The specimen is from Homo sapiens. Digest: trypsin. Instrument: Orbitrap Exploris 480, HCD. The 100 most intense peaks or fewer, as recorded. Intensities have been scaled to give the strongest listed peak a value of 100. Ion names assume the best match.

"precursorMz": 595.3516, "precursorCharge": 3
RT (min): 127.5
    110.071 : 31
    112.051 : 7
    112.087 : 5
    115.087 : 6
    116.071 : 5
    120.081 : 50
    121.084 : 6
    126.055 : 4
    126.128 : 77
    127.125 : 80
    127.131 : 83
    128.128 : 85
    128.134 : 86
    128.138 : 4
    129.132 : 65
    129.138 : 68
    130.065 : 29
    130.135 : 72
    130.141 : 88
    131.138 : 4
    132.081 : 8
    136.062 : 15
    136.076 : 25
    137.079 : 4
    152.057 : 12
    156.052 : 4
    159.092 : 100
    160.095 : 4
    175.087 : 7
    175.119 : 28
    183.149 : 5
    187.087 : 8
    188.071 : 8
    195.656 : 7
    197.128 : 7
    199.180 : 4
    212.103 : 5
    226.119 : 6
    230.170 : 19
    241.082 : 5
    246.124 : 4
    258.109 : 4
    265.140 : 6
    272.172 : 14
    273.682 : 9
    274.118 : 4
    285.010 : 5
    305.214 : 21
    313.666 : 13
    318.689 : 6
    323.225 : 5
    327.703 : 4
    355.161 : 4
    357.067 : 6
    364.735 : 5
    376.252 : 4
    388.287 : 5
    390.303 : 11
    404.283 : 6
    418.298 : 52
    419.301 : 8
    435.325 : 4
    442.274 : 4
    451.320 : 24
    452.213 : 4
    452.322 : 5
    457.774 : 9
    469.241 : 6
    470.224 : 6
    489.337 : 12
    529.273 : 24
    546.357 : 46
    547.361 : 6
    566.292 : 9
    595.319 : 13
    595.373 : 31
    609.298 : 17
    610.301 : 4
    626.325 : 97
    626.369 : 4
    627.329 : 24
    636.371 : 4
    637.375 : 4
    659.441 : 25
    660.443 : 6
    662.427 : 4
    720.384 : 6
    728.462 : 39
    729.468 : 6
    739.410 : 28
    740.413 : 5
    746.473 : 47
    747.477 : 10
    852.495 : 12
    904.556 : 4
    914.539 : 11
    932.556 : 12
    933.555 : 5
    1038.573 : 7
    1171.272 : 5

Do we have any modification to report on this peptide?
Yes (a TMTpro tag on the N-terminus).

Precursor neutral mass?
Using (m/z − 1.00728) × 3, the mass is 1783.033 Da.

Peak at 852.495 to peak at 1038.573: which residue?
Delta = 186.078; match: tryptophan (W) (residue mass 186.079).

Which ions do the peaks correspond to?
175.119 y1 | 529.273 y4 | 265.140 y4²⁺ | 626.325 y5 | 313.666 y5²⁺ | 739.410 y6 | 852.495 y7 | 1038.573 y8 | 418.298 b1 | 546.357 b2 | 659.441 b3 | 746.473 b4 | 932.556 b5 | 609.298 y5-NH3 | 728.462 b4-H2O | 914.539 b5-H2O | 390.303 a1 | 904.556 a5 | 226.119 internal PQ | 246.124 internal SW-CO | 258.109 internal QE | 274.118 internal SW | 355.161 internal PQE | 452.213 internal PPQE | 112.087 immonium R-NH3 | 159.092 immonium W | 305.214 tag ion | 126.128 tag reporter | 127.125 tag reporter | 127.131 tag reporter | 128.128 tag reporter | 128.134 tag reporter | 128.138 tag reporter | 129.132 tag reporter | 129.138 tag reporter | 130.135 tag reporter | 130.141 tag reporter | 131.138 tag reporter | 160.095 immonium W+i | 419.301 b1+i | 547.361 b2+i | 610.301 y5-NH3+i | 627.329 y5+i | 660.443 b3+i | 729.468 b4-H2O+i | 740.413 y6+i | 747.477 b4+i | 933.555 b5+i

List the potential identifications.
(tmtpro)-IQLSWLLPPQER
How sure: 99%

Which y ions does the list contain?
y1, y4, y5, y6, y7 and y8.